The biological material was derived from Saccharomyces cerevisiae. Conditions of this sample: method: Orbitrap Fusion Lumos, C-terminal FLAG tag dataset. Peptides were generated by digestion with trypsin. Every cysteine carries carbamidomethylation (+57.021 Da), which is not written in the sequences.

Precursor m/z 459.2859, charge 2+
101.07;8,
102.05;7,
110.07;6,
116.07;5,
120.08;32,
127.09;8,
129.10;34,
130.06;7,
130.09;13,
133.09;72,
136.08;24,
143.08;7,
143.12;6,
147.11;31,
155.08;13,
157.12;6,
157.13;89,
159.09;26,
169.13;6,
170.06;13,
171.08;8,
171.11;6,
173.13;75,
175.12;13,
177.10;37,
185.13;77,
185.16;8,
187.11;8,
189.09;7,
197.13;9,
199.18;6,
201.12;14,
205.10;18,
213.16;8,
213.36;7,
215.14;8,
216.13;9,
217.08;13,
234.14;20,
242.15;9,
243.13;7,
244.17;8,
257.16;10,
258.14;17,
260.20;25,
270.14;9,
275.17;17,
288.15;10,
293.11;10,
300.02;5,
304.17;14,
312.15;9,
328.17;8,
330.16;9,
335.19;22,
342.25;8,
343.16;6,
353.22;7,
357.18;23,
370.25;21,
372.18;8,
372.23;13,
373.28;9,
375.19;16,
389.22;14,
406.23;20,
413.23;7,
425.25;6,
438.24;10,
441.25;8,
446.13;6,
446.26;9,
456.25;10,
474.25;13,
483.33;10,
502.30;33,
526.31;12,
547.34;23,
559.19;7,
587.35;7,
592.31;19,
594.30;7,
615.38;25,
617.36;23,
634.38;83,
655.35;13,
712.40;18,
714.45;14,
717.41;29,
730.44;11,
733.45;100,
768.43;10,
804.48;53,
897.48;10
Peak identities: {"147.11": "y1+", "260.20": "y2+", "373.28": "y3+", "547.34": "y5+", "634.38": "y6+", "733.45": "y7+", "804.48": "y8+", "185.13": "b2+", "129.10": "y1-H2O+", "130.09": "y1-NH3+", "353.22": "b4-H2O+", "157.13": "a2+", "258.14": "int AVS", "375.19": "int SSSL"}
Possible peptides: {"LAVSSSLIK": "99%"}
Monoisotopic mass: 916.5593 Da
Explained intensity: 34%
Protein: Nucleoporin NUP188 (NUP188, P52593)
Organism: Saccharomyces cerevisiae
Order not fixed by the main ion series: none